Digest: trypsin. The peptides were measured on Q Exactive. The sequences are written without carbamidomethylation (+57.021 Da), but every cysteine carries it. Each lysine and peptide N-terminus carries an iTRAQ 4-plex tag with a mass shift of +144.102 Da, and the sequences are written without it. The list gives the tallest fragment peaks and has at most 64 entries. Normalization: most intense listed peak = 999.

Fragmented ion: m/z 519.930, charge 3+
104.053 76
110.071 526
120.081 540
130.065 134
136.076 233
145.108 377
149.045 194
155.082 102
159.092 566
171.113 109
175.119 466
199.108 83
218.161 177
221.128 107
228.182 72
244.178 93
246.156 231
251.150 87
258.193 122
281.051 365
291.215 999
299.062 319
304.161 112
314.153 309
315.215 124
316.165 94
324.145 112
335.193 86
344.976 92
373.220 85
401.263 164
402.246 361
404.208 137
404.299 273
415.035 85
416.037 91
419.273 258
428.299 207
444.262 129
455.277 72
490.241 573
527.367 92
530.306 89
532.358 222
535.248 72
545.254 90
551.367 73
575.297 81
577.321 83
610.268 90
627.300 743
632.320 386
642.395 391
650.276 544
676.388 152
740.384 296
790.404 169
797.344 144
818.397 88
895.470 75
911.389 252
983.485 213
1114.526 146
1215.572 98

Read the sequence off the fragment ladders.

A precursor at m/z 519.930 with charge 3+ means a neutral mass of 1556.768 Da.

y ladder (C-terminus first), start = water + proton (19.018):
y1 175.119: +156.101 = R
y2 304.161: +129.042 = E
y3 490.241: +186.080 = W
y4 627.300: +137.059 = H
y5 740.384: +113.084 = L/I
y7 983.485: +243.101 = perhaps D + Q, or E + N, or G + W (order unknown)
y8 1114.526: +131.041 = M
y9 1215.572: +101.046 = T
The whole peptide (MH+) lies 342.20 above the last y ion, matching perhaps P + T, after taking off the terminal +144.10 (order unknown)

b-ion series, N-terminus onward, starting at 1.007 (a proton):
b1 246.156: +245.149 = T with the terminal +144.10
b3 444.262: +198.106 = perhaps P + T (order unknown)
b4 575.297: +131.035 = M
b5 632.320: +57.023 = G
b6 818.397: +186.077 = W

The complement of y 1215.572 lies 97.05 from b 246.156: P

The spectrum matches TPTMGWLHWER, whose calculated mass is 1556.768 Da. Caveat: nothing in these steps tells L from I.

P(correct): 99%
What each peak is: 104.053 is Imm-M; 110.071 is Imm-H; 145.108 is tag ion; 159.092 is Imm-W; 175.119 is y1; 218.161 is a1; 246.156 is b1; 304.161 is y2; 314.153 is y4²⁺; 315.215 is a2; 444.262 is b3; 490.241 is y3; 575.297 is b4; 610.268 is y4-NH3; 627.300 is y4; 632.320 is b5; 740.384 is y5; 790.404 is a6; 818.397 is b6; 983.485 is y7; 1114.526 is y8; 1215.572 is y9